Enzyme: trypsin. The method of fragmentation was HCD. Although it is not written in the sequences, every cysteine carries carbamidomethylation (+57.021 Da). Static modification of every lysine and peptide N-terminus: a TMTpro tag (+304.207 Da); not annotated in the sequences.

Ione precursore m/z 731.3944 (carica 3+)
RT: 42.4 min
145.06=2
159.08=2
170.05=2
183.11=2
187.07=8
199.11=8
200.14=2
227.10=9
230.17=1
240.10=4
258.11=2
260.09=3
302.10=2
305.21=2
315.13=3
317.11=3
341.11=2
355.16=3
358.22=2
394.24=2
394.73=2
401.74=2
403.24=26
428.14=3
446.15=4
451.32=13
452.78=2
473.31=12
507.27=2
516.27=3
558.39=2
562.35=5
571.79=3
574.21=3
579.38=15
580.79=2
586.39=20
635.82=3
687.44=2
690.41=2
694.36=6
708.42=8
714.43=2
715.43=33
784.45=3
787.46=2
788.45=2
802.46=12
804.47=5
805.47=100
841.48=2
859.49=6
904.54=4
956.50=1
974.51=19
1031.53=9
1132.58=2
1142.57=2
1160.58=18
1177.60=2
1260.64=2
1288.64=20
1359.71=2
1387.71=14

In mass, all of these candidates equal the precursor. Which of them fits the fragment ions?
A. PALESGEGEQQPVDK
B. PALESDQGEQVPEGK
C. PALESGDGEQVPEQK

The answer is C, PALESGDGEQVPEQK. Matched b and y fragment ions: 6 for A, 5 for B and 17 for C.

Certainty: high, 99%
Peak labels:
ion	m/z
int(SG)	145.06
int(GE-CO)	159.08
int(GE)	187.07
int(PE-CO)	199.11
int(PE)	227.10
int(EQ-H2O)	240.10
int(EQ)	258.11
int(SGD)	260.09
int(DGE)	302.10
whole tag	305.21
int(GEQ)	315.13
int(SGDG)	317.11
int(PEQ)	355.16
y4-H2O++	394.24
y4-NH3++	394.73
y4++	403.24
y1	451.32
y5++	452.78
b2	473.31
a3	558.39
y2-NH3	562.35
y2	579.38
b3	586.39
a4	687.44
y3-H2O	690.41
y3	708.42
b4	715.43
b5-H2O	784.45
y4-H2O	787.46
y4-NH3	788.45
b5	802.46
y4	805.47
b6-H2O	841.48
b6	859.49
y5	904.54
b7-H2O	956.50
b7	974.51
b8	1031.53
a9	1132.58
b9-H2O	1142.57
b9	1160.58
a10	1260.64
b10	1288.64
a11	1359.71
b11	1387.71